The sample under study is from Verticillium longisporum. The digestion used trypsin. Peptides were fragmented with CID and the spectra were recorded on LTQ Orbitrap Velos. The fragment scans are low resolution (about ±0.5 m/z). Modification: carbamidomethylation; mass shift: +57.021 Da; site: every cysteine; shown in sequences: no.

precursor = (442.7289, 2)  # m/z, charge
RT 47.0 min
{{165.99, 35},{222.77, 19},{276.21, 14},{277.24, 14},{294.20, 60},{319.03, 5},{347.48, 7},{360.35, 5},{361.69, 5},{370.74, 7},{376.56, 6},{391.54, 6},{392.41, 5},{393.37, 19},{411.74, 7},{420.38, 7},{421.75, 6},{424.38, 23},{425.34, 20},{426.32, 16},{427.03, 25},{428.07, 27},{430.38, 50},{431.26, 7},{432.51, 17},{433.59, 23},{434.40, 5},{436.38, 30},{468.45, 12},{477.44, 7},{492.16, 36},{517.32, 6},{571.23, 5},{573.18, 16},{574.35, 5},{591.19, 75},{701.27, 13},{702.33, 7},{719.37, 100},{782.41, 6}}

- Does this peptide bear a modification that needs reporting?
  No modifications to list.

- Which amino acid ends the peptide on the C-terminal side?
  Phenylalanine, symbol F.

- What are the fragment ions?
  165.99	y1
276.21	y2-18
294.20	y2
393.37	y3
433.59	parent-18^2
492.16	b4
573.18	b5-18
591.19	b5
701.27	b6-18
719.37	b6

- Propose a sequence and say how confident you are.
  TYNLVQF
How sure: highly likely, 95%
Close rivals: n/a

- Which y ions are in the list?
  y1, y2 and y3.